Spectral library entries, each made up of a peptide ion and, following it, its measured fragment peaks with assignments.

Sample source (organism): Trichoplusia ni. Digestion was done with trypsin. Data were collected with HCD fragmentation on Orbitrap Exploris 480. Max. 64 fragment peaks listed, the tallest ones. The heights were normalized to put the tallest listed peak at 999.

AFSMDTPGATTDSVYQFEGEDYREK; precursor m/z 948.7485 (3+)
* moz=120.082 | rel_int=444 | id=imm. F
* moz=129.103 | rel_int=38 | id=y_1-18
* moz=136.077 | rel_int=127 | id=imm. Y
* moz=143.083 | rel_int=59
* moz=155.083 | rel_int=60 | id=internal-PG
* moz=191.087 | rel_int=134 | id=internal-SM-28
* moz=191.119 | rel_int=451 | id=a_2
* moz=217.083 | rel_int=155 | id=internal-DT
* moz=219.081 | rel_int=115 | id=internal-SM
* moz=219.114 | rel_int=352 | id=b_2
* moz=226.121 | rel_int=120 | id=internal-PGA
* moz=235.110 | rel_int=58 | id=internal-FS
* moz=247.077 | rel_int=41 | id=internal-MD
* moz=288.136 | rel_int=177 | id=b_3-18
* moz=306.147 | rel_int=262 | id=b_3
* moz=309.159 | rel_int=77
* moz=327.169 | rel_int=49 | id=internal-TPGA
* moz=334.109 | rel_int=137 | id=internal-SMD
* moz=432.261 | rel_int=41 | id=y_3
* moz=435.159 | rel_int=77 | id=internal-SMDT
* moz=481.179 | rel_int=39 | id=internal-FSMD
* moz=543.244 | rel_int=183 | id=internal-PGATTD
* moz=595.324 | rel_int=277 | id=y_4
* moz=612.269 | rel_int=56
* moz=653.268 | rel_int=59 | id=b_6
* moz=710.355 | rel_int=57 | id=y_5
* moz=711.337 | rel_int=97
* moz=731.674 | rel_int=84
* moz=768.321 | rel_int=40
* moz=773.370 | rel_int=43
* moz=878.397 | rel_int=45 | id=y_7-18
* moz=896.416 | rel_int=264 | id=y_7
* moz=933.416 | rel_int=42 | id=y_15^2
* moz=983.947 | rel_int=65 | id=y_16^2
* moz=1021.474 | rel_int=47
* moz=1025.462 | rel_int=163 | id=y_8
* moz=1036.832 | rel_int=43
* moz=1047.974 | rel_int=70 | id=y_18^2
* moz=1078.482 | rel_int=40
* moz=1079.995 | rel_int=44
* moz=1087.506 | rel_int=52 | id=y_19-18^2
* moz=1087.997 | rel_int=113 | id=y_19-17^2
* moz=1096.500 | rel_int=673 | id=y_19^2
* moz=1097.001 | rel_int=999 | id=y_19^2 13C
* moz=1147.025 | rel_int=114 | id=y_20^2
* moz=1154.503 | rel_int=40
* moz=1172.535 | rel_int=228 | id=y_9
* moz=1196.057 | rel_int=41
* moz=1196.533 | rel_int=44
* moz=1204.537 | rel_int=57 | id=y_21^2
* moz=1270.559 | rel_int=59
* moz=1283.572 | rel_int=61 | id=y_10-17
* moz=1284.550 | rel_int=49
* moz=1300.588 | rel_int=171 | id=y_10
* moz=1314.078 | rel_int=66
* moz=1463.657 | rel_int=358 | id=y_11
* moz=1562.727 | rel_int=72 | id=y_12
* moz=1598.659 | rel_int=43
* moz=1649.761 | rel_int=137 | id=y_13
* moz=1764.792 | rel_int=59 | id=y_14
* moz=1765.794 | rel_int=93 | id=y_14 13C
* moz=1865.835 | rel_int=138 | id=y_15
* moz=1967.877 | rel_int=75
* moz=2828.443 | rel_int=38
Reliability: confident

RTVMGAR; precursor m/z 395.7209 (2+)
* moz=131.475 | rel_int=133
* moz=139.974 | rel_int=127
* moz=154.142 | rel_int=115
* moz=157.110 | rel_int=255 | id=y_1-18
* moz=158.094 | rel_int=341 | id=y_1-17
* moz=175.120 | rel_int=699 | id=y_1
* moz=178.807 | rel_int=124
* moz=216.508 | rel_int=131
* moz=216.526 | rel_int=115
* moz=249.795 | rel_int=126
* moz=320.683 | rel_int=134
* moz=351.244 | rel_int=121
* moz=386.704 | rel_int=144
* moz=387.209 | rel_int=999 | id=parent-17^2
* moz=390.313 | rel_int=130
* moz=434.221 | rel_int=156 | id=y_4
* moz=441.499 | rel_int=144
* moz=462.211 | rel_int=140
* moz=488.268 | rel_int=127 | id=b_4
* moz=533.292 | rel_int=229 | id=y_5
* moz=545.291 | rel_int=317 | id=b_5
* moz=561.762 | rel_int=117
* moz=588.331 | rel_int=247 | id=a_6
* moz=616.329 | rel_int=157 | id=b_6
* moz=634.341 | rel_int=310 | id=y_6
* moz=731.395 | rel_int=253
Reliability: confident

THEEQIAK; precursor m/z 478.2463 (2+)
* moz=129.103 | rel_int=514 | id=y_1-18
* moz=147.114 | rel_int=272 | id=y_1
* moz=172.605 | rel_int=144
* moz=175.121 | rel_int=255
* moz=185.166 | rel_int=730
* moz=195.089 | rel_int=233
* moz=218.151 | rel_int=268 | id=y_2
* moz=239.116 | rel_int=402 | id=b_2
* moz=259.051 | rel_int=158
* moz=296.167 | rel_int=166
* moz=368.159 | rel_int=208 | id=b_3
* moz=372.176 | rel_int=200
* moz=383.157 | rel_int=299
* moz=386.703 | rel_int=153
* moz=421.711 | rel_int=308
* moz=427.727 | rel_int=503 | id=y_7^2
* moz=527.276 | rel_int=192
* moz=531.554 | rel_int=163
* moz=572.320 | rel_int=306
* moz=625.260 | rel_int=401 | id=b_5
* moz=694.294 | rel_int=169
* moz=705.359 | rel_int=457
* moz=717.383 | rel_int=299 | id=y_6
* moz=738.351 | rel_int=194 | id=b_6
* moz=743.350 | rel_int=999
* moz=980.396 | rel_int=171
Reliability: confident